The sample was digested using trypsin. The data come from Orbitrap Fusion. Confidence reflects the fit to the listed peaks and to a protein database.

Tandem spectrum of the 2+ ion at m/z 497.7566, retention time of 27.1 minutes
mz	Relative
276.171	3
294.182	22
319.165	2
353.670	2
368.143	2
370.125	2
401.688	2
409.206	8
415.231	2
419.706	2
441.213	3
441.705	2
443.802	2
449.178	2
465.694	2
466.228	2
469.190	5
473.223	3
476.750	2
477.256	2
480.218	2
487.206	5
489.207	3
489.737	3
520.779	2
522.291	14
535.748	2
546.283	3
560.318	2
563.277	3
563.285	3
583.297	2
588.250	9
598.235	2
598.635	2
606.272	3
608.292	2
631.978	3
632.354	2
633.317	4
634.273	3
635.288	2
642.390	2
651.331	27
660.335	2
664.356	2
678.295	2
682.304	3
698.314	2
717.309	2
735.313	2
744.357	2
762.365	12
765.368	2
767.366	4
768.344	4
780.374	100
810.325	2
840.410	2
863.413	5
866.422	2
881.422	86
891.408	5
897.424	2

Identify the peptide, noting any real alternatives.
LTEELDFK, 99%

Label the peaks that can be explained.
294.18	y2
409.21	y3
522.29	y4
651.33	y5
780.37	y6
881.42	y7
441.21	y7(2+)
473.22	b4
276.17	y2-H2O
633.32	y5-H2O
762.37	y6-H2O
863.41	y7-H2O

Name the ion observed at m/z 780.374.
m/z 780.374 is y6: the last 6 residues (EELDFK), charge 1+.

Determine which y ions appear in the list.
y2, y3, y4, y5, y6 and y7.

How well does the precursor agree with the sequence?
The theoretical m/z is 497.7582, which gives an error of -3.2 ppm.

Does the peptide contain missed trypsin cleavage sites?
Zero missed sites.